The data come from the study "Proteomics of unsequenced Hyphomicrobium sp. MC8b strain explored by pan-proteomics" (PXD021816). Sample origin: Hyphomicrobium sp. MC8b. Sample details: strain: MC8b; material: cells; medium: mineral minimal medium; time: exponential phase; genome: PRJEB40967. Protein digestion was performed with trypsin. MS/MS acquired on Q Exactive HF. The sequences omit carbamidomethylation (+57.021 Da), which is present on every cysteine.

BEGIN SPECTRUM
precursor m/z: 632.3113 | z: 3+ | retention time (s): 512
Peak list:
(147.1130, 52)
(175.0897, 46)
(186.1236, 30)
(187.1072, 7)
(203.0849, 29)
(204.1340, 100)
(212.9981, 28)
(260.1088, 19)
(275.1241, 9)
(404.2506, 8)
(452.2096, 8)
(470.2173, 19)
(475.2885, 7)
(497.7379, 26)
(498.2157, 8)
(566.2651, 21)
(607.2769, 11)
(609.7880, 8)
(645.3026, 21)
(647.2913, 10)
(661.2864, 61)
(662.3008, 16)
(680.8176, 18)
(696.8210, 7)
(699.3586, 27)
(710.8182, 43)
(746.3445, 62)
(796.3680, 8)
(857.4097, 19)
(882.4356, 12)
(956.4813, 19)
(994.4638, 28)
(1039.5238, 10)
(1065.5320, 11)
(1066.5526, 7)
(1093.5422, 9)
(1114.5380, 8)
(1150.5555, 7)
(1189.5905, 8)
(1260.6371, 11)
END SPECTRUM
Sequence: MAGTHHAQDRSEVAVTGK
Chance of being right: 0.99
PTMs: none
Theoretical neutral mass: 1893.9115 Da
Share of listed intensity explained: 64%
Cleavages seen: 10 of 17
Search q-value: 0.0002
Precursor neutral mass: 1893.912 Da
Order not fixed by the main ion series: T4-H5, A7-E12, V15-T16
What each peak is:
147.1130  y1
175.0897  a2
186.1236  y2-H2O
187.1072  y2-NH3
203.0849  b2
204.1340  y2
260.1088  b3
275.1241  int(HH)
404.2506  y4
470.2173  a5
475.2885  y5
498.2157  b5
661.2864  b12^2
699.3586  y13^2
710.8182  b13^2
746.3445  b14^2
882.4356  y17^2
1260.6371  y12